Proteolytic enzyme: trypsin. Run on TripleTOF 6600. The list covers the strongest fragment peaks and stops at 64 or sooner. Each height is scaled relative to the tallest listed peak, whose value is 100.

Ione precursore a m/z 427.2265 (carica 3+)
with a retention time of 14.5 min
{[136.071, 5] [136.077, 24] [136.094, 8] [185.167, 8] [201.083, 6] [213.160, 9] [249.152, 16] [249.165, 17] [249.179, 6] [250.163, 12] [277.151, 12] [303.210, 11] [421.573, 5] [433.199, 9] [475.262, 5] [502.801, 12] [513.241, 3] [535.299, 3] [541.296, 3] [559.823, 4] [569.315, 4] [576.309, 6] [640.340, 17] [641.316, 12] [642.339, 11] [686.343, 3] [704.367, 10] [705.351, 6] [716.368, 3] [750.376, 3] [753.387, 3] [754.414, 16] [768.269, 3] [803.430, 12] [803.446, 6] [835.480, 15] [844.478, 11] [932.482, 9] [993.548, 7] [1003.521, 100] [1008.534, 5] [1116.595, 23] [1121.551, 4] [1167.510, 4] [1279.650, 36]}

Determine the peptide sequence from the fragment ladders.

Converting the precursor at m/z 427.2265 (3+) to neutral mass gives 1278.658 Da.

Here is the y series, read from the C-terminus and starting from water plus a proton (19.018):
y2 303.210: +284.192 = a mass that would fit K + R
y4 475.262: +172.052 = a mass that would fit D + G
y? 803.430: +328.168 = a gap, left open
y? 932.482: +129.052 = E
y? 1003.521: +71.039 = A
y? 1116.595: +113.074 = L/I
MH+ - last y ion: 163.07 = Y

b ions: N-terminus first, starting mass one proton (1.007):
b2 277.151: +276.144 = a mass that would fit L/I + Y
b? 576.309: +299.158 = a mass that would fit L/I + W
b? 704.367: +128.058 = Q

Across the two ladders, b 576.309 to the complement of y 803.430: 99.07 = V
Across the two ladders, b 704.367 to the complement of y 475.262: 101.04 = T

From these steps alone: YLAEVQT{172.052}{284.192}. Read L as L or I.

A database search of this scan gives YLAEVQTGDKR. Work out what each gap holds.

The gap of 172.052 is GD, calculated 172.048.
The gap of 284.192 is KR, calculated 284.196.
The whole peptide comes to 1278.657 Da, against 1278.658 measured.

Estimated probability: 0.99
Peak assignments: y9 1003.521; imm(Y) 136.077; y10 1116.595; b2 277.151; y7 803.430; y2 303.210; b6 704.367; y8 932.482; b5 576.309; y4 475.262; b6-18 686.343